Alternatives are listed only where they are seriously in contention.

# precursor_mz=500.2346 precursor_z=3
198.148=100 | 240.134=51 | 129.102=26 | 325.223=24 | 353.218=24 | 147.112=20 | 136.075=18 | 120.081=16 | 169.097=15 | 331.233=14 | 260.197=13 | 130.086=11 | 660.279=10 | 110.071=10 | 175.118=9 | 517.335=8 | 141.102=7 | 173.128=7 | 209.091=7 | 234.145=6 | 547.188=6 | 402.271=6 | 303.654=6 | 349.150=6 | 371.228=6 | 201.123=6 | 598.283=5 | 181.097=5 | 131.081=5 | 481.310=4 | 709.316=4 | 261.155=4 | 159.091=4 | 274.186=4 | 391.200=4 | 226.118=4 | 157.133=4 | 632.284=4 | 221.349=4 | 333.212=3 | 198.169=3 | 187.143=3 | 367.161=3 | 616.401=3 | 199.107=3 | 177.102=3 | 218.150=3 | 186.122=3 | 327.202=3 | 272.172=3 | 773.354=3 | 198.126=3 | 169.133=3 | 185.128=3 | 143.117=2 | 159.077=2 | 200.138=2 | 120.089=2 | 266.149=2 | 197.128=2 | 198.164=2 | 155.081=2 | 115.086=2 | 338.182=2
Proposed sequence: N[Deamidated]C[Carbamidomethyl]RDLLQSSYNK, probability 98%
Modifications: deamidation on N1 and carbamidomethylation on C2
Chemical formula: C61H99N19O23S
Calculated monoisotopic mass: 1497.6882 Da
Precursor error: -4.1 ppm
Bonds covered: 6 of 11
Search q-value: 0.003
From protein: Small ribosomal subunit protein mS29 (DAP3, P51398)
Position in protein: 164-175
Taxon: Homo sapiens
Stretches of unproven order: N1-D4, S8-Y10
Interpreted peaks: 129.102: y(1)-H2O; 147.112: y(1); 136.075: Y immonium; 130.086: y(1)-NH3; 660.279: b(5); 547.188: b(4); 598.283: y(5); 131.081: y(2)²⁺; 709.316: y(6)-NH3; 261.155: y(2); 632.284: a(5); 773.354: b(6)

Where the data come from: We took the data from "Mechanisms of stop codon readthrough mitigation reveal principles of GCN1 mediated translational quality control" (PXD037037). Organisms in this study: Caenorhabditis elegans and Homo sapiens. The study examines how metazoan cells clear proteins made by stop codon readthrough into the 3′UTR, involving the BAG6 chaperone complex and the ribosome collision sensor GCN1. Proteomics covers affinity pull-downs (GFP-Trap interactome and mRNA pull-down of a YFP reporter) from C. elegans and samples from human HEK293 cells. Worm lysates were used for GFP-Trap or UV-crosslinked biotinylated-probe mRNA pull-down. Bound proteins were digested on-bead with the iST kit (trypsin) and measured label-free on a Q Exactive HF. Protease: trypsin. Which instrument and fragmentation? Q Exactive HF and HCD.